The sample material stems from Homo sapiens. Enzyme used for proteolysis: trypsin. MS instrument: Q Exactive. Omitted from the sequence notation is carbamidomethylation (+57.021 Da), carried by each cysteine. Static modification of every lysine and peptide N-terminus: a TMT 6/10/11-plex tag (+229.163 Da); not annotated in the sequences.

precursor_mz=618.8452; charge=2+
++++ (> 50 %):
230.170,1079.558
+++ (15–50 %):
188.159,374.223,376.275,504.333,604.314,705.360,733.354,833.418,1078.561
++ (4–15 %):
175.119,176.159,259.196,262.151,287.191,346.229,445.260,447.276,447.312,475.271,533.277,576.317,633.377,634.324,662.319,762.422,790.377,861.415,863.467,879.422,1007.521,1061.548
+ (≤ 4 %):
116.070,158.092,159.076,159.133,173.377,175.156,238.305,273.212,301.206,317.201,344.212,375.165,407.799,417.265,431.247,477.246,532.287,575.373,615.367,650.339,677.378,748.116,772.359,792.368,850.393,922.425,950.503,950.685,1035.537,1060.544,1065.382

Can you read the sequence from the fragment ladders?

Precursor (2+) at m/z 618.8452: neutral mass 1235.676 Da.

Starting from water plus a proton (19.018), the y series reads from the C-terminus:
y1 376.275: +357.257 = K(+229.16)
y2 447.312: +71.037 = A
y3 504.333: +57.021 = G
y4 633.377: +129.044 = E
y5 762.422: +129.045 = E
y6 863.467: +101.045 = T
y7 950.503: +87.036 = S
From the last y ion to the intact peptide (MH+): 286.18 = G with the terminal +229.16

b series, read from the N-terminus, starting from a proton (1.007):
b1 287.191: +286.184 = G with the terminal +229.16
b2 374.223: +87.032 = S
b3 475.271: +101.048 = T
b4 604.314: +129.043 = E
b5 733.354: +129.040 = E
b6 790.377: +57.023 = G
b7 861.415: +71.038 = A
Between the last b ion and the whole peptide (MH+ - H2O): 357.26 = K(+229.16)

So the match is GSTEEGAK, and its mass works out to 1235.676 Da.

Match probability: 99%
Peak annotations: 230.170: tag ion | 259.196: a1 | 287.191: b1 | 346.229: a2 | 374.223: b2 | 376.275: y1 | 447.276: a3 | 447.312: y2 | 475.271: b3 | 504.333: y3 | 576.317: a4 | 604.314: b4 | 615.367: y4-H2O | 633.377: y4 | 705.360: a5 | 733.354: b5 | 762.422: y5 | 790.377: b6 | 833.418: a7 | 861.415: b7 | 863.467: y6 | 950.503: y7